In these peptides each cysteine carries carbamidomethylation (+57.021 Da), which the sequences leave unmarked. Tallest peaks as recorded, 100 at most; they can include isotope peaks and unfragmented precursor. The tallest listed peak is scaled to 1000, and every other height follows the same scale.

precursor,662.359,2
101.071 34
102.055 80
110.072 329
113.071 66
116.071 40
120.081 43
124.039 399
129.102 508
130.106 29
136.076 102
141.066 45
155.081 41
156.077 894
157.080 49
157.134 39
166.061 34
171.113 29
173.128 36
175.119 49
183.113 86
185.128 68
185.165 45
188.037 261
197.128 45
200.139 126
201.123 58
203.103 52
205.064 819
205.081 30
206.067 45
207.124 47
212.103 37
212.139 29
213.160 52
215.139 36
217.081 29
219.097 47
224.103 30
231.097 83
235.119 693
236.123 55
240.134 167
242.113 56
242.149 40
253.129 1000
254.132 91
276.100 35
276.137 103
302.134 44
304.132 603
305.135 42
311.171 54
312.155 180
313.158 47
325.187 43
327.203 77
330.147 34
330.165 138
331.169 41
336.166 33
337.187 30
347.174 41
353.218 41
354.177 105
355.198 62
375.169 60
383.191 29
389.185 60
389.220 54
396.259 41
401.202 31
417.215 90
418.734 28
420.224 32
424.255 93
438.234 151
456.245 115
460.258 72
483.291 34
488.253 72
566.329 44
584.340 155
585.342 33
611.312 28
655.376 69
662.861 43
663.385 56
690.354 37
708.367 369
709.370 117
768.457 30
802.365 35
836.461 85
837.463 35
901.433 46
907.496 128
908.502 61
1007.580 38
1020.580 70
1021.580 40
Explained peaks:
Imm-H 110.072
b2-CH4SO 141.066
int. PG 155.081
y1 156.077
y1 13C 157.080
int. LA-CO 157.134
int. SI-CO 173.128
int. SI-H2O 183.113
int. LA 185.128
int. VL-CO 185.165
int. IT-H2O 197.128
int. AK 200.139
int. SI 201.123
b2 205.064
b2 13C 206.067
int. VL 213.160
int. IT 215.139
int. PGS-H2O 224.103
y2-H2O 235.119
y2-H2O 13C 236.123
b3-CH4SO 240.134
int. PGS 242.113
y2 253.129
y2 13C 254.132
a3 276.137
b3 304.132
b3 13C 305.135
y3-H2O 336.166
b4-CH4SO 353.218
y3 354.177
int. PGSI 355.198
a4 389.220
b4 417.215
y8++ 418.734
b9-H2O++ 420.224
b5-CH4SO 424.255
int. PGSIT 456.245
a5 460.258
b5 488.253
y6 611.312
y7-H2O 690.354
y7 708.367
y7 13C 709.370
y8 836.461
y8 13C 837.463
y9 907.496
y9 13C 908.502
y10 1020.580
y10 13C 1021.580
Best hit: GM(ox)VLAKPGSITPH [secure, 99%]
Modifications: oxidation on M2 | Calculated monoisotopic mass: 1322.7017 Da | Explained intensity: 66% | Backbone bonds with an ion: 9 of 12 | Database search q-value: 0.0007 | From protein: Elongation factor Tu (tuf, P33171) | Organism: Synechococcus elongatus | Termini: one end was not made by the enzyme | Order taken from the database: G1-M2, G8-I10

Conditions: The sample material stems from Synechococcus elongatus PCC 7942 = FACHB-805. Recorded for this sample: strain: PCC 7942; material: isolated thylakoid membranes; genotype: wild type; medium: BG11; treatment: growth light (40 µmol photons m-2 s-1); time: 14 days. Cleaved with trypsin. Spectrometer: Q Exactive.